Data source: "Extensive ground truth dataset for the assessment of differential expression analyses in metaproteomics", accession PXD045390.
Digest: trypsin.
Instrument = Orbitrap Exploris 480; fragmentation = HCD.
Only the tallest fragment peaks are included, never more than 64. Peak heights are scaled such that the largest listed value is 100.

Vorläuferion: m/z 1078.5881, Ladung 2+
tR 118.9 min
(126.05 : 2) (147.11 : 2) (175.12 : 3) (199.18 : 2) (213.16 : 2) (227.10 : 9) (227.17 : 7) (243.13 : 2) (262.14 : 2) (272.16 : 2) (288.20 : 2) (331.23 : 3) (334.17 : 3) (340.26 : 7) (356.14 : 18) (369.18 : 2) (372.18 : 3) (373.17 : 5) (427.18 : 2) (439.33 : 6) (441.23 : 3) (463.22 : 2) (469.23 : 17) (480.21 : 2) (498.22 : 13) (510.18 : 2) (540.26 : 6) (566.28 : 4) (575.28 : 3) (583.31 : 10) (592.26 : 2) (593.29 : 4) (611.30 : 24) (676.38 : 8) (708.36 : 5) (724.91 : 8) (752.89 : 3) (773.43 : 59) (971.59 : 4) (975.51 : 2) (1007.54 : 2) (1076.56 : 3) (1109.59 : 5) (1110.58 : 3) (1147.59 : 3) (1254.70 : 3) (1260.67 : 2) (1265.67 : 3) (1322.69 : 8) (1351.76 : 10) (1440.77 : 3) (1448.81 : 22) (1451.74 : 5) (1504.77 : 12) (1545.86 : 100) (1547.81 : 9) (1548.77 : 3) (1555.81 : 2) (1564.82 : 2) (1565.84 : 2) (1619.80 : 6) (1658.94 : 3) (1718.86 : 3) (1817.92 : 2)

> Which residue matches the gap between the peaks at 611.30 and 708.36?
The gap amounts to 97.06; the matching residue is proline (P) at residue mass 97.05.

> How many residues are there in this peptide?
It has 20 residues.

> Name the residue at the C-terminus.
R, arginine.

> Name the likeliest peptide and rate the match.
AAPEELPPPPADVQLLTEIR (confidence 99%)

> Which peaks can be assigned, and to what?
175.12: y1, 227.10: internal PE, 243.13: internal EL, 288.20: y2, 356.14: internal PEE, 369.18: b4, 372.18: internal EEL, 427.18: internal APEE, 469.23: internal PEEL, 480.21: b5-H2O, 498.22: b5, 566.28: internal PEELP, 575.28: internal PPPPAD, 583.31: a6, 593.29: b6-H2O, 611.30: b6, 676.38: y12++, 708.36: b7, 724.91: y13++, 773.43: y14++, 971.59: y8, 1007.54: y18++, 1254.70: y11, 1351.76: y12, 1448.81: y13, 1545.86: y14, 1658.94: y15
Likely also present: LIIVVDPM[Oxidation]LATGNSSIAAIDK, 2+, precursor 1079.09. Ions: 147.11: y1, 227.17: b2, 262.14: y2, 340.26: b3, 439.33: b4, 975.51: y10, 1076.56: y11, 1147.59: y12, 1260.67: y13, 1440.77: b14, 1504.77: y15, 1619.80: y16, 1718.86: y17